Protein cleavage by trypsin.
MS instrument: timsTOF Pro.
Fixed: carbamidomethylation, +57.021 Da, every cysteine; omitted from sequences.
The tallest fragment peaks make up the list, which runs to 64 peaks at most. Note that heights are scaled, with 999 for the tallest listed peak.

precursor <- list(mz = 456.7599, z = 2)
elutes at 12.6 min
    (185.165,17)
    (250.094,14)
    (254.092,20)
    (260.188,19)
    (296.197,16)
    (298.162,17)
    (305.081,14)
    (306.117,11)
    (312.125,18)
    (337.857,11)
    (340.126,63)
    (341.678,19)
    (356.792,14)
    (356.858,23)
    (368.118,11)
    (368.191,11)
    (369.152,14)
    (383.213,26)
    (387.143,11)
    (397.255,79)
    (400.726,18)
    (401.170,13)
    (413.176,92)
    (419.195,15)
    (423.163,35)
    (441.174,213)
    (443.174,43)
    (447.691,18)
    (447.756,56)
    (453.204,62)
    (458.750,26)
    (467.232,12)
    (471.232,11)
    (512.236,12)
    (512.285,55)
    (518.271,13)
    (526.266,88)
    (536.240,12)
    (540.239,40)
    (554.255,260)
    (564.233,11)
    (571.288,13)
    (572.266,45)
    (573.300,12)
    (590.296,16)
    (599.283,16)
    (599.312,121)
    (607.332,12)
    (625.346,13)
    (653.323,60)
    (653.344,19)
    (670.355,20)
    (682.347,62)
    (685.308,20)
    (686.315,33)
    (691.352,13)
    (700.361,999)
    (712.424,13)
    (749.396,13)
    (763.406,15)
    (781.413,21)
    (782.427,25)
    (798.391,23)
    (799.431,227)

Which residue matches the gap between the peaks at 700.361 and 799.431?
It works out to 99.070, which fits valine (V) (residue mass 99.068).

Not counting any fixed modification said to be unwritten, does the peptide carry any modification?
No reportable modification.

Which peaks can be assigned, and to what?
- 700.361: y(6)
- 799.431: y(7)
- 441.174: int(TSDH)
- 599.312: y(5)
- 397.255: y(3)
- 340.126: int(SDH)
- 682.347: y(6)-H2O
- 653.323: b(6)
- 447.756: prec-H2O++
- 512.285: y(4)
- 781.413: y(7)-H2O
- 341.678: y(6)-H2O++
- 185.165: a(2)
- 296.197: b(3)-H2O

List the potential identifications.
LVTSDHIK
Estimated confidence: 0.99
Other possibilities: none close

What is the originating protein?
SN-glycerol-3-phosphate transport ATP-binding protein (CCNA_01592, A0A0H3C8C3), residues 53 to 60.

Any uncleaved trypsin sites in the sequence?
Missed sites: 0.

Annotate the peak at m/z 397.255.
The signal at m/z 397.255 is annotated y(3): the last 3 residues (HIK), charge 1+.

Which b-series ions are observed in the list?
b6.